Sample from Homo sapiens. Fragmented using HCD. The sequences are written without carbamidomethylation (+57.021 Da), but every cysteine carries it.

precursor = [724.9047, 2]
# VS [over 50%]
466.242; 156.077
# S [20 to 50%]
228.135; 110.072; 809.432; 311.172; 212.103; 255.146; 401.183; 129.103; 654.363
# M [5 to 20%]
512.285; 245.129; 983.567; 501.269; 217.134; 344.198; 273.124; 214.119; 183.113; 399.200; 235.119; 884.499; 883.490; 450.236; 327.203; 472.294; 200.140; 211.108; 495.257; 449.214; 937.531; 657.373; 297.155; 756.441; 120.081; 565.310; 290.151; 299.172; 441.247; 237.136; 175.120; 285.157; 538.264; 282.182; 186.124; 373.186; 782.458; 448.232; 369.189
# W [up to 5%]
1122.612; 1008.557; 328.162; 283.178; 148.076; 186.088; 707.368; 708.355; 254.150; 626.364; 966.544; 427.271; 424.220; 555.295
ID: LNVNAKPFVPNVH (0.99)
Elemental formula: C67H105N19O17
Mass error: +0.9 ppm
Explained intensity: 76%
Protein: Eukaryotic peptide chain release factor GTP-binding subunit ERF3B (GSPT2, Q8IYD1)
Location: 52-64
Species: Homo sapiens
Order not fixed by the main ion series: L1-N2, P7-F8
Fragment matches: 110.072 -> imm. H, 120.081 -> imm. F, 156.077 -> y1, 186.088 -> int. NA, 186.124 -> int. NV-CO, 200.140 -> a2, 211.108 -> b2-NH3, 212.103 -> int. PN, 214.119 -> int. NV, 217.134 -> int. PF-CO, 228.135 -> b2, 237.136 -> y2-H2O, 245.129 -> int. PF, 255.146 -> y2, 285.157 -> int. VNA, 311.172 -> int. VPN, 327.203 -> b3, 328.162 -> int. NVN, 344.198 -> int. PFV, 369.189 -> y3, 399.200 -> int. NVNA, 424.220 -> b4-NH3, 441.247 -> b4, 448.232 -> y4-H2O, 449.214 -> y4-NH3, 466.242 -> y4, 472.294 -> int. KPFV, 495.257 -> b5-NH3, 512.285 -> b5, 555.295 -> int. PFVPN, 565.310 -> y5, 654.363 -> int. PFVPNV, 809.432 -> y7, 884.499 -> b8, 937.531 -> y8, 966.544 -> b9-NH3, 983.567 -> b9, 1008.557 -> y9, 1122.612 -> y10